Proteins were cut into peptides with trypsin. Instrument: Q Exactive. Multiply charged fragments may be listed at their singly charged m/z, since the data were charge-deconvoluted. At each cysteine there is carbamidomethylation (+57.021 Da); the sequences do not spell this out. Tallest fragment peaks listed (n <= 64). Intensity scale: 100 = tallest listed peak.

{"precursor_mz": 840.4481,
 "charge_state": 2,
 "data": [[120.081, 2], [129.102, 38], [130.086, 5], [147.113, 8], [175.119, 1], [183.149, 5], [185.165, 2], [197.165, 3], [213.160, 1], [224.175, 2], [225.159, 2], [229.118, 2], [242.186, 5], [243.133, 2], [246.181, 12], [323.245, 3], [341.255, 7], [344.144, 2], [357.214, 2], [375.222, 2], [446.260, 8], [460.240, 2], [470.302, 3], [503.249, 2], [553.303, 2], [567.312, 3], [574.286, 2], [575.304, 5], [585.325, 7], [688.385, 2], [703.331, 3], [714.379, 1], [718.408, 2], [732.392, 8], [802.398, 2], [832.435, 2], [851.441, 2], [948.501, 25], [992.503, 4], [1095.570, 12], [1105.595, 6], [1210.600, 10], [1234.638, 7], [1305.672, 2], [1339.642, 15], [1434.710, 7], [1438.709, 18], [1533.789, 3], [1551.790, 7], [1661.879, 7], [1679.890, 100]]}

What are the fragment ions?
  120.081 imm(F)
  129.102 y1-H2O
  130.086 y1-NH3
  147.113 y1
  185.165 int LV-CO
  213.160 int LV
  224.175 b2-H2O
  225.159 b2-NH3
  229.118 int VE
  242.186 b2
  243.133 int IE
  246.181 y2
  323.245 b3-H2O
  341.255 b3
  344.144 int VED
  357.214 y3-H2O
  375.222 y3
  446.260 y4
  470.302 b4
  503.249 int PYIE
  553.303 b9^2
  567.312 b5-H2O
  574.286 int PYIEA
  575.304 y5
  585.325 b5
  688.385 y6
  703.331 int PYIEAE
  714.379 b6-H2O
  732.392 b6
  851.441 y7
  948.501 y8
  992.503 b8
  1095.570 y9
  1105.595 b9
  1210.600 y10
  1234.638 b10
  1305.672 b11
  1339.642 y11
  1434.710 b12
  1438.709 y12
  1533.789 b13
  1551.790 y13
  1679.890 parent

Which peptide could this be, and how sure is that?
KLVEDFPYIEAEVK, probability 99%

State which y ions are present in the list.
y1, y2, y3, y4, y5, y6, y7, y8, y9, y10, y11, y12 and y13.

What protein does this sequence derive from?
Glycerol-3-phosphate dehydrogenase (NEMVEDRAFT_v1g246617, A7SPN7), residues 483 to 496.

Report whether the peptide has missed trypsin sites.
The chain stayed uncut after K1, which makes 1.